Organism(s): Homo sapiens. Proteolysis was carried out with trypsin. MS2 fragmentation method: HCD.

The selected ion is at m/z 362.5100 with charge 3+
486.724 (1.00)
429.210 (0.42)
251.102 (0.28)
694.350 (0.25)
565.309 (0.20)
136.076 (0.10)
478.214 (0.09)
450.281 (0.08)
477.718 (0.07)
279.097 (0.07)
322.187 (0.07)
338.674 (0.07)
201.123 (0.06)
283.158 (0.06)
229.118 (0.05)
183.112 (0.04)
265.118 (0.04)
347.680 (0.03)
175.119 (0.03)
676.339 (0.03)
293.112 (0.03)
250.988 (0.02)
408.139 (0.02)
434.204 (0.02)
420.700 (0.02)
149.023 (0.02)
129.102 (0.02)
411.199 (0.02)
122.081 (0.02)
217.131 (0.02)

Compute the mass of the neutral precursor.
Taking the proton mass 1.00728 off the m/z and then multiplying by 3 gives 1084.508 Da.

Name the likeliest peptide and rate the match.
  LDYEDKFR, 0.90

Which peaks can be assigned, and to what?
y1+ +R 175.119; y2+ +F 322.187; y3+ +K 450.281; y4+ +D 565.309; y4++ 283.158; y5+ +E 694.350; y5++ 347.680; y6++ +Y 429.210; y7++ +D 486.724; b2+ +LD 229.118; y3-NH3++ 217.131; y5-H2O+ 676.339; y5-H2O++ 338.674; y6-NH3++ 420.700; y7-H2O++ 477.718; y7-NH3++ 478.214; a2+ 201.123; internal DY-CO 251.102; internal YE-CO 265.118; internal DY 279.097; internal YE 293.112; internal DYE 408.139; immonium Y 136.076

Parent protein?
Liprin-beta-1 (PPFIBP1, Q86W92), residues 191 to 198.